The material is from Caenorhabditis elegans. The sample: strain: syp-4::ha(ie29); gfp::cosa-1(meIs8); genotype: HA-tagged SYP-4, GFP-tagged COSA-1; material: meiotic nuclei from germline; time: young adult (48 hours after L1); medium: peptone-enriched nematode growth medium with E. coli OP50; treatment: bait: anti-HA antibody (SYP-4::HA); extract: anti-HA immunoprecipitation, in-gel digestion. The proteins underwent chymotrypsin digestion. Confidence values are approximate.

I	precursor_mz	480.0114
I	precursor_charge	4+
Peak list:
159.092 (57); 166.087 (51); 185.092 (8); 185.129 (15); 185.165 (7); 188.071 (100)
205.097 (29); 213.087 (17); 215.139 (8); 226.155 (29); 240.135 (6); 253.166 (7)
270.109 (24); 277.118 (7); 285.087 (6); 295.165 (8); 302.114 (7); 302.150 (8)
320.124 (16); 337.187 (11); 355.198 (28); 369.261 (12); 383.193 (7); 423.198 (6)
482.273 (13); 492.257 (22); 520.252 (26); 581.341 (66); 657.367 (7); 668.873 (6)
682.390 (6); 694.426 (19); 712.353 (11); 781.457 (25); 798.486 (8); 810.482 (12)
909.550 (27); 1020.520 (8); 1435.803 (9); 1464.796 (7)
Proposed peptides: {"VLRPDISKPKWDQSTF": "very likely, 90%"}
Molecular formula: C88H137N23O25; Calculated monoisotopic mass: 1916.0156 Da; Precursor mass error: +0.5 ppm; Cleavages seen: 7 of 15; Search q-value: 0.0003; Source protein: Sidoreflexin (sfxn-1.5, Q22161); Position in protein: 9-24; Protein's organism: Caenorhabditis elegans; Measured neutral mass: 1916.016 Da; Order not fixed by the main ion series: V1-R3, P4-D5, P9-D12, Q13-T15
Fragment annotation: 159.092 = immonium W | 166.087 = y1 | 185.165 = a2 | 369.261 = b3 | 482.273 = internal-LRPD | 581.341 = b5 | 694.426 = b6 | 781.457 = b7 | 909.550 = b8 | 1435.803 = b12